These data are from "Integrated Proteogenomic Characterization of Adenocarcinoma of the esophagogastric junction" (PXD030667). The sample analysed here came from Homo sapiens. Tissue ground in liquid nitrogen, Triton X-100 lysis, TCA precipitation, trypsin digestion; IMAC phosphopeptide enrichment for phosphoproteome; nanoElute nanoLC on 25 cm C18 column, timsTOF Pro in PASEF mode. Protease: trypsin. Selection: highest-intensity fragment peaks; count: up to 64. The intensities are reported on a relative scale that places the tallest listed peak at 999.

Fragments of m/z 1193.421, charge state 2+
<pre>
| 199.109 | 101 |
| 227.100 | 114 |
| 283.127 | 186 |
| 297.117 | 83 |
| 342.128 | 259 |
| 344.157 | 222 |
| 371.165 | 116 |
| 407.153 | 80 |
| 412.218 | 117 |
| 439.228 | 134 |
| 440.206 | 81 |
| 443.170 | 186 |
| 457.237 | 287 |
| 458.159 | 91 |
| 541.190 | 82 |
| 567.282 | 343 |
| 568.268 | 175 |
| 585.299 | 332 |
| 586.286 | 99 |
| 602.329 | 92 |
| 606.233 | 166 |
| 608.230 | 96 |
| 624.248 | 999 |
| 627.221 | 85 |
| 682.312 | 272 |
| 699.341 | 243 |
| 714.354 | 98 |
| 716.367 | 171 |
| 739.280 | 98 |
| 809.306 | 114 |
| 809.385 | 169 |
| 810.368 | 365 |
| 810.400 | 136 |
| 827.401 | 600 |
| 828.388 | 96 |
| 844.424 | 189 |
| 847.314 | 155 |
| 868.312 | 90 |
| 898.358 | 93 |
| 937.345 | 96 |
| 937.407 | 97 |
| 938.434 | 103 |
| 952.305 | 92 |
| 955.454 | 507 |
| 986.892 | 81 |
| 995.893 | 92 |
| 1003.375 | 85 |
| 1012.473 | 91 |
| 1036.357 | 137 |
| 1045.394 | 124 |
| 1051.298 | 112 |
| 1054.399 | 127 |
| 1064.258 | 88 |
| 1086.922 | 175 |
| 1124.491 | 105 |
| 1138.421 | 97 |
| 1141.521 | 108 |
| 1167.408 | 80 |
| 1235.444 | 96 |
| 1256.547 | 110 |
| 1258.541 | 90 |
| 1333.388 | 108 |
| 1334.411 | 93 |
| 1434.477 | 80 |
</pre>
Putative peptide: QSQIQNQQGEDS(+79.97)GS(+79.97)DPEDTY
Certainty: firm
Bonds covered: 12 of 19
Stretches of unproven order: Q1-Q3, S12-S14, P16-D18, T19-Y20
Ion assignments: y2 = 283.127, y5 = 624.248, y6 = 739.280, b3 = 344.157, b4 = 457.237, b5 = 585.299, b6 = 699.341, b7 = 827.401, b8 = 955.454, b9 = 1012.473, b10 = 1141.521, b11 = 1256.547, y5-H2O = 606.233, y12-H3PO4 = 1333.388, b4-H2O = 439.228, b4-NH3 = 440.206, b5-H2O = 567.282, b5-NH3 = 568.268, b6-NH3 = 682.312, b7-H2O = 809.385, b7-NH3 = 810.368, b8-NH3 = 938.434, b10-NH3 = 1124.491, int. PE-CO = 199.109, int. PE = 227.100, int. DPE = 342.128, int. QNQ = 371.165